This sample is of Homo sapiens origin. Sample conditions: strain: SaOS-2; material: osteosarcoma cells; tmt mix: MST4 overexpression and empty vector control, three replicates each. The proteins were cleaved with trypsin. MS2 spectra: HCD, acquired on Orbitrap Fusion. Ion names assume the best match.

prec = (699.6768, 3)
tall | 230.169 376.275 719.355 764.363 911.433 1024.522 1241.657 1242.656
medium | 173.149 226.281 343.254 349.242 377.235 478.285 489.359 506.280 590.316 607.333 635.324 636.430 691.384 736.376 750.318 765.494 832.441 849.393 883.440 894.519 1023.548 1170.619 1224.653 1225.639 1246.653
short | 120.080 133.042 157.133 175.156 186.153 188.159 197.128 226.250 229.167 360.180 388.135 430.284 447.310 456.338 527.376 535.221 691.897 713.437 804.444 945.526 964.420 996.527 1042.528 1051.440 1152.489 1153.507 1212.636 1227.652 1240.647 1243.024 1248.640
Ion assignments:
230.17  intact tag
719.36  b(4)
832.44  b(5)
750.32  y(6)
849.39  y(7)
343.25  b(1)
590.32  b(3)
1051.44  y(9)
964.42  y(8)
535.22  y(4)
133.04  imm C(cam)
804.44  a(5)
1152.49  y(10)
430.28  b(2)
1248.64  b(9)
945.53  b(6)
Plausible peptides:
- [TMT6plex]-ISC[Carbamidomethyl]ELLTSDVSQMNDR, strong, 90%
Mods: a TMT 6/10/11-plex tag on the N-terminus and carbamidomethylation on C3; Elemental formula: C82[13C]4H146N23[15N]O32S2; Calculated mass: 2096.0081 Da; Cleavages seen: 11 of 15; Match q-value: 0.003; Protein: Serine/threonine-protein phosphatase 6 regulatory subunit 3 (PPP6R3, Q5H9R7); Position in protein: 80-95; Taxon: Homo sapiens; Observed mass: 2096.009 Da; Cleavage: one end was not made by the enzyme